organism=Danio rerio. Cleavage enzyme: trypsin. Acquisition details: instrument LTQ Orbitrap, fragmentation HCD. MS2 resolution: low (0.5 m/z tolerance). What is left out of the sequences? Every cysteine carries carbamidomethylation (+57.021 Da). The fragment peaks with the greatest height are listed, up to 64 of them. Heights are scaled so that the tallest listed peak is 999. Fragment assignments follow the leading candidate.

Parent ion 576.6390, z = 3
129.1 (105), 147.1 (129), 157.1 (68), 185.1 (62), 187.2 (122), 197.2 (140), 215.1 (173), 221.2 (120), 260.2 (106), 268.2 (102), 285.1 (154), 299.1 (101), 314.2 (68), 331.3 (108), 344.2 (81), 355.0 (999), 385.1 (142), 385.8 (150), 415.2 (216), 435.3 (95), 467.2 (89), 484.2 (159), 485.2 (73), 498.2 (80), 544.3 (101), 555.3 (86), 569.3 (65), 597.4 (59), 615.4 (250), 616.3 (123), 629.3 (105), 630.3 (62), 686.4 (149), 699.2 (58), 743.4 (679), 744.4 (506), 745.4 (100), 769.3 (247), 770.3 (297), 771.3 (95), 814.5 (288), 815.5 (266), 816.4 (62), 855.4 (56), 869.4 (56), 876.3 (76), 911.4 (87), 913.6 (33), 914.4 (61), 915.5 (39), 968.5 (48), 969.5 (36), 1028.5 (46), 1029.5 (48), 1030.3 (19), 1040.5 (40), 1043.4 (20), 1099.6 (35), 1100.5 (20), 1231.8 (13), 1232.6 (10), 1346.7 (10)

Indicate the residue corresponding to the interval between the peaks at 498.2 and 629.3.
Spacing 131.1 -> methionine (M), residue mass 131.0.

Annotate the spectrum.
147.1: y1 | 260.2: y2 | 331.3: y3 | 544.3: y5 | 615.4: y6 | 686.4: y7 | 344.2: y7²⁺ | 743.4: y8 | 814.5: y9 | 913.6: y10 | 1028.5: y11 | 1099.6: y12 | 215.1: b2 | 498.2: b5 | 629.3: b6 | 914.4: b9 | 129.1: y1-H2O | 314.2: y3-NH3 | 597.4: y6-H2O | 197.2: b2-H2O | 268.2: b3-H2O | 484.2: b10-H2O²⁺ | 187.2: a2 | 616.3: y6 13C | 915.5: b9 13C | 1100.5: y12 13C

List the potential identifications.
1. ITAPDMAS[+27.9949]VAGAANVAIK - 90%

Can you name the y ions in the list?
y1, y2, y3, y5, y6, y7, y8, y9, y10, y11 and y12.

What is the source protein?
Vitellogenin 1 (vtg1, Q1LWN2), residues 597 to 614; it is shared, with other genes numbering 3.